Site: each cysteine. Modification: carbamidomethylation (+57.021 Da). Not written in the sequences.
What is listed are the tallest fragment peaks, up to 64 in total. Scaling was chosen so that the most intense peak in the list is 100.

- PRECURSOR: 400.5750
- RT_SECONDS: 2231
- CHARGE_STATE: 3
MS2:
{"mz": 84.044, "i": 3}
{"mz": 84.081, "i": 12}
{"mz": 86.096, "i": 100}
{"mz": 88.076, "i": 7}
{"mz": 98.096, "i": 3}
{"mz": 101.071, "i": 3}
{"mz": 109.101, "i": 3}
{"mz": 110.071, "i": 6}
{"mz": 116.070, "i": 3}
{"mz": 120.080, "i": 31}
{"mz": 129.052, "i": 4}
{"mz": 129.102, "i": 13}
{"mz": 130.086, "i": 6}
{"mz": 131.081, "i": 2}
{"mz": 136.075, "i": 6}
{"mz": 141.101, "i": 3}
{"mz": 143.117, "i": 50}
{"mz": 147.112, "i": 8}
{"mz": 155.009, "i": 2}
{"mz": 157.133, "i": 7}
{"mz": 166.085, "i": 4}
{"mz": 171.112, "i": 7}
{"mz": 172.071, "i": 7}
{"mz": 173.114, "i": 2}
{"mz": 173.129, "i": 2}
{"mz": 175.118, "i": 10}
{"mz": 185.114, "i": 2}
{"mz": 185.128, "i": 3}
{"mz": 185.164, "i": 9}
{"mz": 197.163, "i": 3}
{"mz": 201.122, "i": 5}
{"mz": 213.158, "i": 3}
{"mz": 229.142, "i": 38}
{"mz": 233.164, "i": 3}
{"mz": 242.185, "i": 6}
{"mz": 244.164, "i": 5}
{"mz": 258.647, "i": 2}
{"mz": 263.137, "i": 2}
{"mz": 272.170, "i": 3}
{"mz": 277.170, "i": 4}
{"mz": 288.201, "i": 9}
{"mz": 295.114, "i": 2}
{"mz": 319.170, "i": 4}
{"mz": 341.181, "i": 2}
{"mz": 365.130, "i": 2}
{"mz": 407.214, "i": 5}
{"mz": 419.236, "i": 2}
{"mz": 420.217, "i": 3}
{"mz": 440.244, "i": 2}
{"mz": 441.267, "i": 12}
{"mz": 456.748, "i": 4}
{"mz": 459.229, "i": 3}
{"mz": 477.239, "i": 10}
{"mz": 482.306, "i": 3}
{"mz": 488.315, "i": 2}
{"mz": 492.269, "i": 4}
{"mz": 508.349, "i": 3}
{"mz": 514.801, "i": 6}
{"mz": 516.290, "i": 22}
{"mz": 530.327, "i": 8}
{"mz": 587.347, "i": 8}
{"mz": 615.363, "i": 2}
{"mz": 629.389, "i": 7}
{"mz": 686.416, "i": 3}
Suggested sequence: unassigned
Observed mass: 1198.703 Da

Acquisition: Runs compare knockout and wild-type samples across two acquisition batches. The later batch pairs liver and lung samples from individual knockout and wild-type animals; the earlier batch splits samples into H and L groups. Sample details: material: lung. Protein digestion was performed with trypsin. Fragmentation was done with HCD.